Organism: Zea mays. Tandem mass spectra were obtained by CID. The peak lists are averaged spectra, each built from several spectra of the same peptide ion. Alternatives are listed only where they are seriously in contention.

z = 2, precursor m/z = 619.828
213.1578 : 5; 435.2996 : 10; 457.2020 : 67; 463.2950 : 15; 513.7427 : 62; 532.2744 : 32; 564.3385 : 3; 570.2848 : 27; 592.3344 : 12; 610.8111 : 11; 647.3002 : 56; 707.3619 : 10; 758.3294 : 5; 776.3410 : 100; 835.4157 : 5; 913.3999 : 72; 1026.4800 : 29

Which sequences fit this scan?
VLLHEDGAASAR, probability 99%

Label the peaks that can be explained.
213.1578 b2 | 435.2996 a4 | 457.2020 y9 2+ | 463.2950 b4 | 513.7427 y10 2+ | 532.2744 y6 | 564.3385 a5 | 570.2848 y11 2+ | 592.3344 b5 | 610.8111 prec-H2O 2+ | 647.3002 y7 | 707.3619 b6 | 758.3294 y8-H2O | 776.3410 y8 | 835.4157 b8 | 913.3999 y9 | 1026.4800 y10

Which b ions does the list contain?
b2, b4, b5, b6 and b8.